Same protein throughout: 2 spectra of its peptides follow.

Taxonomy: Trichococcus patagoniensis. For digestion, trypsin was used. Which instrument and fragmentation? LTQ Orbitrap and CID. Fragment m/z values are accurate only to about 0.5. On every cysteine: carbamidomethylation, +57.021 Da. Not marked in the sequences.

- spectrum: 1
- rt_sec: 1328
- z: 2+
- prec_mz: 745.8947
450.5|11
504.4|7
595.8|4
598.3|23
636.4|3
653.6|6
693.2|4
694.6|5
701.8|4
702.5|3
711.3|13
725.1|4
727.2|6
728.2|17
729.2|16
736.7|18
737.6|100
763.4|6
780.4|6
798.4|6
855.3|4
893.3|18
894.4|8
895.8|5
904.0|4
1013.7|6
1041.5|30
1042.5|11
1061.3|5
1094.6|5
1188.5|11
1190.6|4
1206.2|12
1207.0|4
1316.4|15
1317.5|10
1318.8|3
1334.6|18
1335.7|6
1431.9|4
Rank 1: RQIAELSGGEFQR 99%
Peak assignments: y3 = 450.5 | y5 = 636.4 | y8 = 893.3 | y12 = 1334.6 | b5 = 598.3 | b6 = 711.3 | b7 = 798.4 | b8 = 855.3 | b10 = 1041.5 | b11 = 1188.5 | b12 = 1316.4 | parent-H2O++ = 736.7 | parent-NH3++ = 737.6 | b10 isotope = 1042.5 | b12 isotope = 1317.5 | y12 isotope = 1335.7

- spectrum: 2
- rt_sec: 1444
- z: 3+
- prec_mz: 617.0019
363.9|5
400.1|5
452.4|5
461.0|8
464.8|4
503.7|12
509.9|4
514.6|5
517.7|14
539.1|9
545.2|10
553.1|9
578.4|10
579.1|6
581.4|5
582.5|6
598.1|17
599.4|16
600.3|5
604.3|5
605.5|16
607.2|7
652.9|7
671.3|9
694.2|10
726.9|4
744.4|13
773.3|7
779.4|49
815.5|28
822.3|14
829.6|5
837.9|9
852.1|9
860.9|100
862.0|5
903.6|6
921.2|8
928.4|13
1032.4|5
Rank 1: KYSEADKVIAQAQLER 99%
Peak assignments: y4 = 545.2 | y6 = 744.4 | y7 = 815.5 | y8 = 928.4 | y8++ = 464.8 | y10++ = 578.4 | y12++ = 671.3 | y14++ = 779.4 | y15++ = 860.9 | b5 = 579.1 | b6 = 694.2 | b7 = 822.3 | b8 = 921.2 | b8++ = 461.0 | b9++ = 517.7 | b12++ = 652.9 | b14++ = 773.3 | b15++ = 837.9 | y3-NH3 = 400.1 | y5-H2O = 598.1 | y5-NH3 = 599.4 | y13-H2O++ = 726.9 | y15-H2O++ = 852.1 | b10++ or b15-H2O+++ = 553.1 | y5-NH3 isotope = 600.3

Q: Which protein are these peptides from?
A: Zinc transport system ATP-binding protein (C8U37_10215, A0A2T5IQ06).

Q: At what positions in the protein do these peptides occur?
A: KYSEADKVIAQAQLER (111-126), RQIAELSGGEFQR (135-147).

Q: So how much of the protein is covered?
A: Out of 257 residues, 29; that is 11%.